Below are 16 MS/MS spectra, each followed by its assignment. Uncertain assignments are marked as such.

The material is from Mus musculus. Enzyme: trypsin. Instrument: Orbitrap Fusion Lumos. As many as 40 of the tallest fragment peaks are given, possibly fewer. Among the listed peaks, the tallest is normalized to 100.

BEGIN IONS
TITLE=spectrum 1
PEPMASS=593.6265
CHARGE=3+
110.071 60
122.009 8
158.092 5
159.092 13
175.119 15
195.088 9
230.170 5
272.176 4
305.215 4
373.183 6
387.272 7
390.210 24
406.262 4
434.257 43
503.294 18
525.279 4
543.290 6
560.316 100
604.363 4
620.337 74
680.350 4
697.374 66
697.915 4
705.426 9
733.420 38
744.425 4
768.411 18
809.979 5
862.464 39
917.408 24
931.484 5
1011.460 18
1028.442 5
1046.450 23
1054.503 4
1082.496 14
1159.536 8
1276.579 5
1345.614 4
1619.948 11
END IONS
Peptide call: [+304.2071]-EWIEC[+45.9877]AHGIGGTR - probable
Peak identities:
- 175.12: y1 +R
- 390.21: y4 +GGT
- 503.29: y5 +I
- 560.32: y6 +G
- 697.37: y7 +H
- 768.41: y8 +A
- 917.41: y9 +C[+45.9877]
- 1046.45: y10 +E
- 1159.54: y11 +I
- 1345.61: y12 +W
- 434.26: b1 +[+304.2071]-E
- 620.34: b2 +W
- 733.42: b3 +I
- 862.46: b4 +E
- 1011.46: b5 +C[+45.9877]
- 1082.50: b6 +A
- 1276.58: b8 +HG
- 158.09: y1-NH3
- 373.18: y4-NH3
- 543.29: y6-NH3
- 680.35: y7-NH3
- 1028.44: y10-H2O
- 406.26: a1
- 705.43: a3
- 1054.50: a6
- 195.09: internal HG
- 110.07: imm. H
- 159.09: imm. W
- 305.22: tag ion

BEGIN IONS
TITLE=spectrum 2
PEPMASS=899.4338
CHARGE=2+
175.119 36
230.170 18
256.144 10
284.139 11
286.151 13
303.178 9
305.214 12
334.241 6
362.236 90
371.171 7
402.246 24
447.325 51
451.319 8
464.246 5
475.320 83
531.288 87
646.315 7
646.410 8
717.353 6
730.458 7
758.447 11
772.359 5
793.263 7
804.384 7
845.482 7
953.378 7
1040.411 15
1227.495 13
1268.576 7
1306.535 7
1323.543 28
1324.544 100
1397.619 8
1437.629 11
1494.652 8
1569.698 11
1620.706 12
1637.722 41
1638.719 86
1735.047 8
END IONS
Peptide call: [+304.2071]-GLPWSC[+45.9877]SADEVQR - probable
Peak identities:
- 175.12: y1 +R
- 303.18: y2 +Q
- 402.25: y3 +V
- 531.29: y4 +E
- 646.32: y5 +D
- 717.35: y6 +A
- 804.38: y7 +S
- 953.38: y8 +C[+45.9877]
- 1040.41: y9 +S
- 1323.54: y11 +PW
- 362.24: b1 +[+304.2071]-G
- 475.32: b2 +L
- 758.45: b4 +PW
- 845.48: b5 +S
- 286.15: y2-NH3
- 334.24: a1
- 447.33: a2
- 730.46: a4
- 256.14: internal PW-CO
- 284.14: internal PW
- 371.17: internal PWS
- 305.21: tag ion

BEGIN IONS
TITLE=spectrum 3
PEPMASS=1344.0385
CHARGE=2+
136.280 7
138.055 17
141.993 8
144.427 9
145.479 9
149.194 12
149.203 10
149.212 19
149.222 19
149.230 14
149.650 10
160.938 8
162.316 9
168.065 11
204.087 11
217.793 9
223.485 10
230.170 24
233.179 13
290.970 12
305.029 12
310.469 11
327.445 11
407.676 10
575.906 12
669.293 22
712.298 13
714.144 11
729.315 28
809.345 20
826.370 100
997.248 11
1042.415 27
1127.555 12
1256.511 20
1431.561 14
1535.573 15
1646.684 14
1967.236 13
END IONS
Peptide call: [+304.2071]-GSAC[+45.9877]EEDVDEC[+45.9877]AQQPPPC[+45.9877]GPGR - uncertain
Peak identities:
- 729.32: y7
- 826.37: y8 +P
- 1431.56: y13
- 669.29: b4
- 1042.42: b7 +EED
- 1256.51: b9 +VD
- 712.30: y7-NH3
- 809.35: y8-NH3

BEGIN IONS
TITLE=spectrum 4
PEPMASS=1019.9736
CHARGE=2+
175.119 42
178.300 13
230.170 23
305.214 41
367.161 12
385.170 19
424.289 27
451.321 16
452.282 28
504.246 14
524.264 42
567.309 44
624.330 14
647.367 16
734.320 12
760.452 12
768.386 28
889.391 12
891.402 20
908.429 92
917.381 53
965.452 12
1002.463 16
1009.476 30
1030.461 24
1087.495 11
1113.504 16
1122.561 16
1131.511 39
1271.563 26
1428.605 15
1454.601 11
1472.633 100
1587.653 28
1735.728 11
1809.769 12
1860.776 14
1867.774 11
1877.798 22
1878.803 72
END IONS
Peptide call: [+304.2071]-FDSNC[+45.9877]ITPGTEFMAR - probable
Peak identities:
- 175.12: y1 +R
- 524.26: y4 +FMA
- 908.43: y8
- 1009.48: y9 +T
- 1122.56: y10 +I
- 1271.56: y11 +C[+45.9877]
- 1472.63: y13 +SN
- 1587.65: y14 +D
- 452.28: b1 +[+304.2071]-F
- 567.31: b2 +D
- 768.39: b4 +SN
- 917.38: b5 +C[+45.9877]
- 1030.46: b6 +I
- 1131.51: b7 +T
- 891.40: y8-NH3
- 1113.50: b7-H2O
- 424.29: a1
- 889.39: a5
- 1002.46: a6
- 385.17: internal PGTE
- 305.21: tag ion

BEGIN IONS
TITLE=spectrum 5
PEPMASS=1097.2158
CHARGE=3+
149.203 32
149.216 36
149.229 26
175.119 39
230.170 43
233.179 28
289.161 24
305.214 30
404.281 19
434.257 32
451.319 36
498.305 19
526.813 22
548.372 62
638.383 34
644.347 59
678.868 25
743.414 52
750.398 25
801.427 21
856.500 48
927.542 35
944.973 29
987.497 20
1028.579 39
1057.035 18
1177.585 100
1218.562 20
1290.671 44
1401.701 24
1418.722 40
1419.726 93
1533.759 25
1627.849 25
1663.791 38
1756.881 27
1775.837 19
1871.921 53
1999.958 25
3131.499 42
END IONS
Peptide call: [+304.2071]-EK[+304.2071]EGESSGSQEDQLC[+45.9877]TALVNQLNR - probable
Peak identities:
- 175.12: y1 +R
- 289.16: y2 +N
- 644.35: y5 +NQL
- 743.41: y6 +V
- 856.50: y7 +L
- 927.54: y8 +A
- 1028.58: y9 +T
- 1177.59: y10 +C[+45.9877]
- 1290.67: y11 +L
- 1418.72: y12 +Q
- 1533.76: y13 +D
- 434.26: b1 +[+304.2071]-E
- 498.31: b3(2+) +K[+304.2071]E
- 526.81: b4(2+) +G
- 750.40: b9(2+)
- 1627.85: b10 +Q
- 1756.88: b11 +E
- 1871.92: b12 +D
- 1999.96: b13 +Q
- 1057.04: b14(2+) +L
- 1401.70: y12-NH3
- 305.21: tag ion

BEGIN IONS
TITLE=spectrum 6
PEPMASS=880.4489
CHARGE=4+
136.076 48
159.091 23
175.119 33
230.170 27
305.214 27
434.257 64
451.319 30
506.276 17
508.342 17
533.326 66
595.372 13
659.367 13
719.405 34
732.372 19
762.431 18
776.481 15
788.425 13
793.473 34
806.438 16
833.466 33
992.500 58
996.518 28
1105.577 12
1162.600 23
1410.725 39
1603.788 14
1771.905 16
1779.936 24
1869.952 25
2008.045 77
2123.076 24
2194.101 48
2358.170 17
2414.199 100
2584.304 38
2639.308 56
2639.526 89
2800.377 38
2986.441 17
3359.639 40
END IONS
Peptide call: [+304.2071]-EVWSEGLGYADVENRVPC[+45.9877]K[+304.2071]PETVMR - probable
Peak identities:
- 175.12: y1 +R
- 506.28: y4 +TVM
- 732.37: y6 +PE
- 1410.73: y9 +PC[+45.9877]K[+304.2071]
- 1779.94: y12 +NRV
- 2008.05: y14 +VE
- 2123.08: y15 +D
- 2194.10: y16 +A
- 2414.20: y18 +GY
- 2584.30: y20 +GL
- 2800.38: y22 +SE
- 2986.44: y23 +W
- 434.26: b1 +[+304.2071]-E
- 533.33: b2 +V
- 719.41: b3 +W
- 806.44: b4 +S
- 992.50: b6 +EG
- 1105.58: b7 +L
- 1162.60: b8 +G
- 788.43: b4-H2O
- 136.08: imm. Y
- 159.09: imm. W
- 305.21: tag ion

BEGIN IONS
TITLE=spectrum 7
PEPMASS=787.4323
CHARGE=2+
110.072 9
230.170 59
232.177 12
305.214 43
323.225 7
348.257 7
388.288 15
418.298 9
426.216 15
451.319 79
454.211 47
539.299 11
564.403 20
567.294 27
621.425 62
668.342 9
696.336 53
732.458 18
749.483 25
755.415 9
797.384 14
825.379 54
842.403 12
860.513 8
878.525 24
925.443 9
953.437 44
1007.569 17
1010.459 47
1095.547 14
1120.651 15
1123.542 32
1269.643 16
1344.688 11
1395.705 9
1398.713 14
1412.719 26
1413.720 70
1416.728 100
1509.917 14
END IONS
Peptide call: [+304.2071]-C[+45.9877]LEEQGLK[+304.2071] - probable
Peak identities:
- 451.32: y1 +K[+304.2071]
- 564.40: y2 +L
- 621.43: y3 +G
- 749.48: y4 +Q
- 878.53: y5 +E
- 1007.57: y6 +E
- 1120.65: y7 +L
- 454.21: b1 +[+304.2071]-C[+45.9877]
- 567.29: b2 +L
- 696.34: b3 +E
- 825.38: b4 +E
- 953.44: b5 +Q
- 1010.46: b6 +G
- 1123.54: b7 +L
- 732.46: y4-NH3
- 860.51: y5-H2O
- 426.22: a1
- 539.30: a2
- 668.34: a3
- 797.38: a4
- 925.44: a5
- 1095.55: a7
- 305.21: tag ion

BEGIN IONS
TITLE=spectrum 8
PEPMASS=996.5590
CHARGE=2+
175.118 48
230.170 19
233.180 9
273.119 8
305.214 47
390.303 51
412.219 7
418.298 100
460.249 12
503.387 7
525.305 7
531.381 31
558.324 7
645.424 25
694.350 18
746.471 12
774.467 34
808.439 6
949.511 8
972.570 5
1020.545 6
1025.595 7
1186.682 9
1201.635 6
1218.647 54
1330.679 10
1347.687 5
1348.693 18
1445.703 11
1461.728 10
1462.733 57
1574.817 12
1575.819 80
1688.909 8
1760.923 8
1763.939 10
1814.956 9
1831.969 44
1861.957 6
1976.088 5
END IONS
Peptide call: [+304.2071]-IINEPTAAAIAYGLDR - secure
Peak identities:
- 175.12: y1 +R
- 460.25: y4 +GLD
- 694.35: y6 +AY
- 949.51: y9 +AAI
- 1020.55: y10 +A
- 1218.65: y12 +PT
- 1347.69: y13 +E
- 1461.73: y14 +N
- 1574.82: y15 +I
- 418.30: b1 +[+304.2071]-I
- 531.38: b2 +I
- 645.42: b3 +N
- 774.47: b4 +E
- 972.57: b6 +PT
- 273.12: y2-NH3
- 1025.60: b7-H2O
- 390.30: a1
- 503.39: a2
- 746.47: a4
- 412.22: internal PTAAA
- 525.31: internal PTAAAI
- 305.21: tag ion

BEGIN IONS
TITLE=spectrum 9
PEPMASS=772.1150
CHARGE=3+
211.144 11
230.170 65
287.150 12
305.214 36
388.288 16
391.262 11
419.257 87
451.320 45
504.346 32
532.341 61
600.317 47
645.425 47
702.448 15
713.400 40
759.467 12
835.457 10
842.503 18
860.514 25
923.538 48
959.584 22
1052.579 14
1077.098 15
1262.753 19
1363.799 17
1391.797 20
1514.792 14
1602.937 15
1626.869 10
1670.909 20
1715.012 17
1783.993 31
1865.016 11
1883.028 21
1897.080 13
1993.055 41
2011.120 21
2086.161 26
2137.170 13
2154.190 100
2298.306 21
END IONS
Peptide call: [+304.2071]-NILGGTVFREPIIC[+45.9877]K[+304.2071] - probable
Peak identities:
- 451.32: y1 +K[+304.2071]
- 600.32: y2 +C[+45.9877]
- 713.40: y3 +I
- 923.54: y5 +PI
- 1052.58: y6 +E
- 835.46: y12(2+)
- 419.26: b1 +[+304.2071]-N
- 532.34: b2 +I
- 645.43: b3 +L
- 702.45: b4 +G
- 759.47: b5 +G
- 860.51: b6 +T
- 959.58: b7 +V
- 1262.75: b9 +FR
- 1391.80: b10 +E
- 1715.01: b13 +PII
- 842.50: b6-H2O
- 391.26: a1
- 504.35: a2
- 1363.80: a10
- 211.14: internal PI
- 305.21: tag ion

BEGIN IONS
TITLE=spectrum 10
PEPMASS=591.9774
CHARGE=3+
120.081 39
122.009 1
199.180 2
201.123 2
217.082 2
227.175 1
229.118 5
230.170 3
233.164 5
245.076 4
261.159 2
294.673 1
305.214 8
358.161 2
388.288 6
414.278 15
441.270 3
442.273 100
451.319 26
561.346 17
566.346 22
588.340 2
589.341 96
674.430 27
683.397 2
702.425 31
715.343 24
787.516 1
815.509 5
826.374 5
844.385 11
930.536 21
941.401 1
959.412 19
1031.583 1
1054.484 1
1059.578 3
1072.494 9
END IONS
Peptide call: [+304.2071]-HFILDEC[+45.9877]DK[+304.2071] - probable
Peak identities:
- 451.32: y1 +K[+304.2071]
- 566.35: y2 +D
- 715.34: y3 +C[+45.9877]
- 844.39: y4 +E
- 959.41: y5 +D
- 1072.49: y6 +L
- 442.27: b1 +[+304.2071]-H
- 589.34: b2 +F
- 702.43: b3 +I
- 815.51: b4 +L
- 930.54: b5 +D
- 1059.58: b6 +E
- 826.37: y4-H2O
- 941.40: y5-H2O
- 1054.48: y6-H2O
- 414.28: a1
- 561.35: a2
- 674.43: a3
- 787.52: a4
- 1031.58: a6
- 199.18: internal IL-CO
- 201.12: internal LD-CO
- 217.08: internal DE-CO
- 227.18: internal IL
- 229.12: internal LD
- 233.16: internal FI-CO
- 245.08: internal DE
- 261.16: internal FI
- 358.16: internal LDE
- 120.08: imm. F
- 305.21: tag ion

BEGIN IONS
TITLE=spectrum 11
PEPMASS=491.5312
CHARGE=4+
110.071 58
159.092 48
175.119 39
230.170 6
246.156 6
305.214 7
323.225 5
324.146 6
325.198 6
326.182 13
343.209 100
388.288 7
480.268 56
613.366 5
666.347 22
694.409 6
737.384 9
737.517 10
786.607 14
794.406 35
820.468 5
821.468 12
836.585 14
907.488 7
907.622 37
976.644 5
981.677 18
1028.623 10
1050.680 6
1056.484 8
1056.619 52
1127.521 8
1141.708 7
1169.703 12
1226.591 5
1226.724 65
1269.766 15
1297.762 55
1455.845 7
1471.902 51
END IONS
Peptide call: [+304.2071]-K[+304.2071]VAC[+45.9877]IGAWHPAR - probable
Peak identities:
- 175.12: y1 +R
- 246.16: y2 +A
- 343.21: y3 +P
- 480.27: y4 +H
- 666.35: y5 +W
- 737.38: y6 +A
- 794.41: y7 +G
- 907.49: y8 +I
- 1056.48: y9 +C[+45.9877]
- 1127.52: y10 +A
- 1226.59: y11 +V
- 737.52: b1 +[+304.2071]-K[+304.2071]
- 836.59: b2 +V
- 907.62: b3 +A
- 1056.62: b4 +C[+45.9877]
- 1169.70: b5 +I
- 1226.72: b6 +G
- 1297.76: b7 +A
- 325.20: y3-H2O
- 326.18: y3-NH3
- 1028.62: a4
- 1141.71: a5
- 1269.77: a7
- 324.15: internal WH
- 110.07: imm. H
- 159.09: imm. W
- 305.21: tag ion

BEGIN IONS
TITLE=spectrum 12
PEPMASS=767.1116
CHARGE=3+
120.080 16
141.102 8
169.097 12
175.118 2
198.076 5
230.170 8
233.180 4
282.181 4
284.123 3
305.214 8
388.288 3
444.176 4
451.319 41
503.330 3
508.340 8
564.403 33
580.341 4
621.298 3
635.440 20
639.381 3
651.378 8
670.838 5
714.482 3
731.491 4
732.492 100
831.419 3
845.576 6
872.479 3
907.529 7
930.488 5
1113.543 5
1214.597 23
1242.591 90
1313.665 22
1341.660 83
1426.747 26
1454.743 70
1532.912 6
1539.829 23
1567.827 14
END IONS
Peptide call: [+304.2071]-RFGLEGC[+45.9877]EVLIPALK[+304.2071] - probable
Peak identities:
- 451.32: y1 +K[+304.2071]
- 564.40: y2 +L
- 635.44: y3 +A
- 732.49: y4 +P
- 845.58: y5 +I
- 907.53: b5
- 1113.54: b7 +GC[+45.9877]
- 1242.59: b8 +E
- 1341.66: b9 +V
- 1454.74: b10 +L
- 1567.83: b11 +I
- 714.48: y4-H2O
- 1214.60: a8
- 1313.67: a9
- 1426.75: a10
- 1539.83: a11
- 141.10: internal PA-CO
- 169.10: internal PA
- 282.18: internal IPA
- 120.08: imm. F
- 305.21: tag ion

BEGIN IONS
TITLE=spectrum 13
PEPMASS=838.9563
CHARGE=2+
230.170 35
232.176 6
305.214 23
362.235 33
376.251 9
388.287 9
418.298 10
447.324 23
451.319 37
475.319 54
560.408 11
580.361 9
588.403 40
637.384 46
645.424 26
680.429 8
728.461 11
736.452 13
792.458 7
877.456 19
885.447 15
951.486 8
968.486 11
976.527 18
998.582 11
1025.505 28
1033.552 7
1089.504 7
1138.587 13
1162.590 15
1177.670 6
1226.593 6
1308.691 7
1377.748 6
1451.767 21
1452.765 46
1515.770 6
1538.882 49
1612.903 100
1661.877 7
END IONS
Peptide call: [+304.2071]-GLLGM[+15.9949]C[+45.9877]VGEK[+304.2071] - probable
Peak identities:
- 451.32: y1 +K[+304.2071]
- 580.36: y2 +E
- 637.38: y3 +G
- 736.45: y4 +V
- 885.45: y5 +C[+45.9877]
- 1089.50: y7 +GM[+15.9949]
- 362.24: b1 +[+304.2071]-G
- 475.32: b2 +L
- 588.40: b3 +L
- 645.42: b4 +G
- 792.46: b5 +M[+15.9949]
- 1226.59: b9
- 968.49: y6-CH4SO
- 1025.51: y7-CH4SO
- 1138.59: y8-CH4SO
- 728.46: b5-CH4SO
- 877.46: b6-CH4SO
- 976.53: b7-CH4SO
- 1033.55: b8-CH4SO
- 1162.59: b9-CH4SO
- 447.32: a2
- 560.41: a3
- 305.21: tag ion

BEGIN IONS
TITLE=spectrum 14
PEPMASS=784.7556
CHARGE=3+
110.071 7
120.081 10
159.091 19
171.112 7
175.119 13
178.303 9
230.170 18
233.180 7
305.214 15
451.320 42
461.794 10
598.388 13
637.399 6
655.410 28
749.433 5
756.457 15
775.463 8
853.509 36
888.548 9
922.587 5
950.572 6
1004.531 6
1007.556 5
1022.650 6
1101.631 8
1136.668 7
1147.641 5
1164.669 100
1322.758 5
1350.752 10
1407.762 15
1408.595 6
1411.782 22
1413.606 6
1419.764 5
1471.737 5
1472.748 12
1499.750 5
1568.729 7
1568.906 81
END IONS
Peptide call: [+304.2071]-RTIQFVDWC[+45.9877]PTGFK[+304.2071] - probable
Peak identities:
- 451.32: y1 +K[+304.2071]
- 598.39: y2 +F
- 655.41: y3 +G
- 756.46: y4 +T
- 853.51: y5 +P
- 950.57: b5
- 1164.67: b7 +VD
- 1350.75: b8 +W
- 1499.75: b9 +C[+45.9877]
- 637.40: y3-H2O
- 1147.64: b7-NH3
- 1136.67: a7
- 1322.76: a8
- 120.08: imm. F
- 159.09: imm. W
- 305.21: tag ion

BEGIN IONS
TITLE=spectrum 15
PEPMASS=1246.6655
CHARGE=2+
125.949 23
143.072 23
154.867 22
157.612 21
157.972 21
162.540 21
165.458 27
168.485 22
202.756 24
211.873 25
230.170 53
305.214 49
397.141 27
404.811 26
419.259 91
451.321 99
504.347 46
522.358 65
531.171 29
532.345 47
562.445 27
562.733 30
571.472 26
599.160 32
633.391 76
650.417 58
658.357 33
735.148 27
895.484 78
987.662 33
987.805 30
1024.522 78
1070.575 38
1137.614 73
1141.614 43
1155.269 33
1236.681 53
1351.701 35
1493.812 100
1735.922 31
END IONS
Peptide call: [+304.2071]-NITFDELVDAYQEQAK[+304.2071] - secure
Peak identities:
- 451.32: y1 +K[+304.2071]
- 522.36: y2 +A
- 650.42: y3 +Q
- 1070.58: y6 +YQE
- 1141.61: y7 +A
- 419.26: b1 +[+304.2071]-N
- 532.35: b2 +I
- 633.39: b3 +T
- 895.48: b5 +FD
- 1024.52: b6 +E
- 1137.61: b7 +L
- 1236.68: b8 +V
- 1351.70: b9 +D
- 504.35: a2
- 305.21: tag ion

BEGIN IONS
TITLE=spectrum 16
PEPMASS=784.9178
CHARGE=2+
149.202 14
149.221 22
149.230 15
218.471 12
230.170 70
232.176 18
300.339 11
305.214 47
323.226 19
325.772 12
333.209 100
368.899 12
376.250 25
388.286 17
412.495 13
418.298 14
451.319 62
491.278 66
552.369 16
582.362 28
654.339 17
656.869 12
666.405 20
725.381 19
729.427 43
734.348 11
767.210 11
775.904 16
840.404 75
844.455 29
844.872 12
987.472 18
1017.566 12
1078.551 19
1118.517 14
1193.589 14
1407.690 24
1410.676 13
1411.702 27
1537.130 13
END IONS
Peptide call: [+304.2071]-ADYADFMK[+304.2071] - secure
Peak identities:
- 451.32: y1 +K[+304.2071]
- 582.36: y2 +M
- 729.43: y3 +F
- 844.46: y4 +D
- 1078.55: y6 +YA
- 1193.59: y7 +D
- 376.25: b1 +[+304.2071]-A
- 491.28: b2 +D
- 654.34: b3 +Y
- 725.38: b4 +A
- 840.40: b5 +D
- 987.47: b6 +F
- 1118.52: b7 +M
- 775.90: parent-H2O(2+)
- 305.21: tag ion